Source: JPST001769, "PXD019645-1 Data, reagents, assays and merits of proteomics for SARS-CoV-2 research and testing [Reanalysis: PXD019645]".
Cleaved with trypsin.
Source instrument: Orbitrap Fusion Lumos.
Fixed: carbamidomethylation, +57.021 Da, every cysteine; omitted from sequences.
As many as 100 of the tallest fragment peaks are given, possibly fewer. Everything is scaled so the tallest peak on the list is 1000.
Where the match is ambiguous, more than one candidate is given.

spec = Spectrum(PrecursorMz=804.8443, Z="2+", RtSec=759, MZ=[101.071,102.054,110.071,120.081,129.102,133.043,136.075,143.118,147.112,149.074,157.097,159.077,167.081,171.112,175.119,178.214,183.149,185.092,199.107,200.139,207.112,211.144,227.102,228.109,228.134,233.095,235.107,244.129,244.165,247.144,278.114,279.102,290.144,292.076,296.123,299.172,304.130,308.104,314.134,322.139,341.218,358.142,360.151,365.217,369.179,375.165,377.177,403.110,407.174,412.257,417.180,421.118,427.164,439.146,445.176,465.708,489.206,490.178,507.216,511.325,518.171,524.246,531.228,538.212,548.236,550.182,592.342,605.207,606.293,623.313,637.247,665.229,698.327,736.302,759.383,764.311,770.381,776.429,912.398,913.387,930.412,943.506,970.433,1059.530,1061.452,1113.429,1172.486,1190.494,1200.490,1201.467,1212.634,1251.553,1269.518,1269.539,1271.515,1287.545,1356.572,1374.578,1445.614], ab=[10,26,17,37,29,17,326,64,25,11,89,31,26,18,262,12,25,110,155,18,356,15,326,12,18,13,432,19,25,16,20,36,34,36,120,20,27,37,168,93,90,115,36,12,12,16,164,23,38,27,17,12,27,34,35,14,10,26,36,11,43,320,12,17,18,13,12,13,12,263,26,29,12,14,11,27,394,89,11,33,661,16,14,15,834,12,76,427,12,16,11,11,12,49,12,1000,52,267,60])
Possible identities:
- YASPEMCFVFSDR - 99%
Theoretical neutral mass: 1607.6749 Da
Precursor error: -0.5 ppm
Matched intensity: 88%
Order not shown by the fragments: none
Ion assignments: 102.054 [Imm-E], 120.081 [Imm-F], 133.043 [Imm-C(cam)], 136.075 [Imm-Y], 157.097 [internal SP-CO], 159.077 [internal AS], 167.081 [internal SP-H2O], 175.119 [y1], 185.092 [internal SP], 199.107 [internal PE-CO], 207.112 [a2], 227.102 [internal PE], 235.107 [b2], 247.144 [internal FV], 290.144 [y2], 292.076 [internal MC], 296.123 [internal SPE-H2O], 304.130 [b3-H2O], 308.104 [internal CF], 314.134 [internal SPE], 322.139 [b3], 358.142 [internal PEM], 360.151 [y3-NH3], 377.177 [y3], 403.110 [internal EMC-H2O], 407.174 [internal CFV], 421.118 [internal EMC], 439.146 [internal MCF], 445.176 [internal SPEM], 465.708 [y7++], 507.216 [y4-NH3], 518.171 [internal PEMC], 524.246 [y4], 531.228 [y8++], 538.212 [internal MCFV], 548.236 [b5], 623.313 [y5], 764.311 [internal PEMCFV], 770.381 [y6], 912.398 [y7-H2O], 913.387 [y7-NH3], 930.412 [y7], 1061.452 [y8], 1172.486 [y9-H2O], 1190.494 [y9], 1269.539 [y10-H2O], 1287.545 [y10], 1356.572 [y11-H2O], 1374.578 [y11], 1445.614 [y12]